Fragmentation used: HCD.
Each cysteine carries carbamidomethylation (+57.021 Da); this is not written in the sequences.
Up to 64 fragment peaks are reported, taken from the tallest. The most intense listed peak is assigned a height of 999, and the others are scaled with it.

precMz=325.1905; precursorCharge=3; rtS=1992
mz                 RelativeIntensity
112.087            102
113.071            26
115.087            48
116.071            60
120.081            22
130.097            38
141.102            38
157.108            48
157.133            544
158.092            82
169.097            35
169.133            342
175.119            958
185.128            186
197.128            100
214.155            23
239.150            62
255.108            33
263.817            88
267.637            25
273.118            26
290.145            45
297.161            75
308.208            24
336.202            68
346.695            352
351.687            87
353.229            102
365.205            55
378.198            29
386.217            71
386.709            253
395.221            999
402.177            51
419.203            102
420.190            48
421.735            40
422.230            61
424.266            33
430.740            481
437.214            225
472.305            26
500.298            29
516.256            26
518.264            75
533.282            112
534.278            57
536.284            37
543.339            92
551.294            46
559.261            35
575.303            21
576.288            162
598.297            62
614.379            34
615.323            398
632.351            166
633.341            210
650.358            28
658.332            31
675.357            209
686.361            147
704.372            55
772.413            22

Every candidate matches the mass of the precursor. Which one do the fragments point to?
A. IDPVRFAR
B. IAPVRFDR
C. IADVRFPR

Option: B; peptide: IAPVRFDR.

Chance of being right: 99%
Ion assignments: 175.119 = y1, 290.145 = y2, 437.214 = y3, 297.161 = y4++, 346.695 = y5++, 395.221 = y6++, 263.817 = y6+++, 430.740 = y7++, 185.128 = b2, 157.108 = y1-H2O, 158.092 = y1-NH3, 273.118 = y2-NH3, 419.203 = y3-H2O, 420.190 = y3-NH3, 575.303 = y4-H2O, 576.288 = y4-NH3, 675.357 = y5-NH3, 772.413 = y6-NH3, 386.217 = y6-H2O++, 386.709 = y6-NH3++, 421.735 = y7-H2O++, 422.230 = y7-NH3++, 157.133 = a2, 141.102 = AP-CO internal, 169.097 = AP internal, 169.133 = PV-CO internal, 197.128 = PV internal, 353.229 = PVR internal, 424.266 = APVR internal, 500.298 = PVRF internal, 615.323 = PVRFD internal, 112.087 = imm(R-NH3), 120.081 = imm(F)